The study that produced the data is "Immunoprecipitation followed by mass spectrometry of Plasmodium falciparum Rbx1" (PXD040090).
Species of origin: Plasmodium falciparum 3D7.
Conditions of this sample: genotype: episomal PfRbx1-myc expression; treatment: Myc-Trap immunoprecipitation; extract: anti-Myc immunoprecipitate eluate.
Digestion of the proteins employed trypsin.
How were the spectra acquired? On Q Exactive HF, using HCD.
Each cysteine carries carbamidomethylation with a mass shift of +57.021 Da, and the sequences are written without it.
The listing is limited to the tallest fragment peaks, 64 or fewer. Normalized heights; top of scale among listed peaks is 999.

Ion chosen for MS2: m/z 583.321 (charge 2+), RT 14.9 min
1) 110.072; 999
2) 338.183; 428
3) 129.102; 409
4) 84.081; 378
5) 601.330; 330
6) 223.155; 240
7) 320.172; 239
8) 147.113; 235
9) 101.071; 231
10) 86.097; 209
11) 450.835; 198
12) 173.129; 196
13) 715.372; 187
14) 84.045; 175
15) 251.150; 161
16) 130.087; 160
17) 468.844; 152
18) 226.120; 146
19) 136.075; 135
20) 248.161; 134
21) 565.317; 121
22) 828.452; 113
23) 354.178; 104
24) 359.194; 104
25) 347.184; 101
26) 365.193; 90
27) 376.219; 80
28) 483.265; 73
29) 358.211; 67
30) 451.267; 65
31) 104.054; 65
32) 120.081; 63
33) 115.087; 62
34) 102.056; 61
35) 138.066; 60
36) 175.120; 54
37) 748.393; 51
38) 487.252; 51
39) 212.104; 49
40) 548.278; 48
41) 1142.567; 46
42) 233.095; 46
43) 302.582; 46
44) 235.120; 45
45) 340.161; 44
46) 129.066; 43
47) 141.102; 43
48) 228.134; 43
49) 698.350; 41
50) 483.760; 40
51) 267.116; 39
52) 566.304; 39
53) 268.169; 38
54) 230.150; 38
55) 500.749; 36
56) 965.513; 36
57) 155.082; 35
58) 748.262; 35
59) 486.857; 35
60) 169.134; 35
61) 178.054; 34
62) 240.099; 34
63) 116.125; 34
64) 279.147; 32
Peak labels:
imm. Q-NH3	84.045
imm. K-NH3	84.081
imm. L/I	86.097
imm. Q	101.071
imm. H	110.072
y1-H2O	129.102
y1-NH3	130.087
y1	147.113
a2	173.129
int NP	212.104
int LH-CO	223.155
int PQ	226.120
int IN	228.134
y2-H2O	230.150
y2	248.161
int LH	251.150
b3-H2O	320.172
b3	338.183
int NPQ	340.161
int PQQ	354.178
y3-H2O	358.211
y3-NH3	359.194
int HIN	365.193
y3	376.219
b4	451.267
y8 2+	483.265
y4-NH3	487.252
b5-NH3	548.278
y5	601.330
y6-NH3	698.350
y6	715.372
y7	828.452
y8	965.513
Best candidate: SLHINPQQTK (0.99)
Modifications: none; Chemical formula: C50H84N16O16; Share of listed intensity explained: 76%; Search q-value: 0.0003; Species: Plasmodium falciparum; Measured neutral mass: 1164.627 Da